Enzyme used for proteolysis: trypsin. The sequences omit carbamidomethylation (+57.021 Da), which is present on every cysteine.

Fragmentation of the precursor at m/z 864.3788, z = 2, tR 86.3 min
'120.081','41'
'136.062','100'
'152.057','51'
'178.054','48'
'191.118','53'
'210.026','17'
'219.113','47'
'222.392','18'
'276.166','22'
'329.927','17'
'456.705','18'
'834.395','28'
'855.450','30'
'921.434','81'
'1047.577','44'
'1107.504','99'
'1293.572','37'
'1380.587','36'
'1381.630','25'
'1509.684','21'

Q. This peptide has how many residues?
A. The peptide is 15 residues long.

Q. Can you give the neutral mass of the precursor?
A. Taking the proton mass 1.00728 off the m/z and then multiplying by 2 gives 1726.743 Da.

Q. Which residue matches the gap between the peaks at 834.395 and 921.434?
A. Delta = 87.039; match: serine (S) (residue mass 87.032).

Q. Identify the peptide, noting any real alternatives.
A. {"AFESGEWSQETAETR": "99%"}

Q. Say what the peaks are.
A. immonium F at 120.081, a2 at 191.118, b2 at 219.113, y2 at 276.166, y7 at 834.395, y8 at 921.434, y9 at 1107.504, y11 at 1293.572

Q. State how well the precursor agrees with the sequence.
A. The expected m/z is 864.3790, making the error -0.2 ppm.